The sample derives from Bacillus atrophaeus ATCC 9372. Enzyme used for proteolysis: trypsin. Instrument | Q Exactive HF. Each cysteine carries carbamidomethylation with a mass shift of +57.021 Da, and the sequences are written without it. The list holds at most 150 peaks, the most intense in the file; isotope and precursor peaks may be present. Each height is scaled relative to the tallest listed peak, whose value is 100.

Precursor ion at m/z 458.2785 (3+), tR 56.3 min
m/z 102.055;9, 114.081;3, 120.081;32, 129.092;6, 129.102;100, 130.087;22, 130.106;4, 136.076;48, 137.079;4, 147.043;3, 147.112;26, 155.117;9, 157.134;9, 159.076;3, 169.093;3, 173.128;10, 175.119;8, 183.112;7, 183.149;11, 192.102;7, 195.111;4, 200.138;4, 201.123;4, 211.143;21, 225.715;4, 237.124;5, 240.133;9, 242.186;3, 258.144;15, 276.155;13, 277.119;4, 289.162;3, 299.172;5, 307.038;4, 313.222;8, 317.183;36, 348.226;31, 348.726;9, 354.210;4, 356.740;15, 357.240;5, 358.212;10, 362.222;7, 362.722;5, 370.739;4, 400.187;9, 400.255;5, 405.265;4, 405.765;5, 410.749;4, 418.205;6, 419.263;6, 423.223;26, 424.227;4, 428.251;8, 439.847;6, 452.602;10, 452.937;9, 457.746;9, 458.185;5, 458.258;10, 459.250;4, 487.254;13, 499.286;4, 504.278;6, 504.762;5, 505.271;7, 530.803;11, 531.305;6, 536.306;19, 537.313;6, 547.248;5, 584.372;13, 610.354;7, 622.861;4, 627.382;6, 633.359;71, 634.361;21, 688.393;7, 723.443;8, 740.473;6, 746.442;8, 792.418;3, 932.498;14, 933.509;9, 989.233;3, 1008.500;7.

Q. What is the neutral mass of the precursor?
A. 1371.814 Da [(m/z − 1.00728) × 3].

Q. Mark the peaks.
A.
* 129.102 = y1-H2O
* 633.359 = y5
* 317.183 = y5^2
* 120.081 = immonium F
* 423.223 = y3
* 147.112 = y1
* 130.087 = y1-NH3
* 211.143 = LP internal
* 634.361 = y5 13C
* 536.306 = y4
* 258.144 = y2-H2O
* 932.498 = y8
* 276.155 = y2
* 487.254 = PLFE internal
* 183.149 = LP-CO internal
* 530.803 = y9^2
* 358.212 = PLF internal
* 452.602 = precursor-NH3^3
* 452.937 = precursor-NH3^3 13C
* 933.509 = y8 13C
* 102.055 = immonium E
* 723.443 = b7-NH3
* 313.222 = b3
* 746.442 = y6
* 428.251 = IKGE internal
* 362.222 = b7-NH3^2
* 183.112 = b2-NH3
* 610.354 = b6-NH3
* 531.305 = y9^2 13C
* 537.313 = y4 13C
* 740.473 = b7
* 419.263 = b8^2
* 627.382 = b6
* 362.722 = b7-NH3^2 13C
* 370.739 = b7^2
* 200.138 = b2
* 277.119 = FE internal
* 622.861 = y11^2
* 410.749 = b8-NH3^2
* 130.106 = y1-H2O 13C
* 424.227 = y3 13C
* 242.186 = IK internal

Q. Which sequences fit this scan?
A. KAIKGELPLFEK (very strong)

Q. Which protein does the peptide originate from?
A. FAD dependent acyl-CoA dehydrogenase (BATR1942_14330, A0ABN3ZFG1), residues 422 to 433.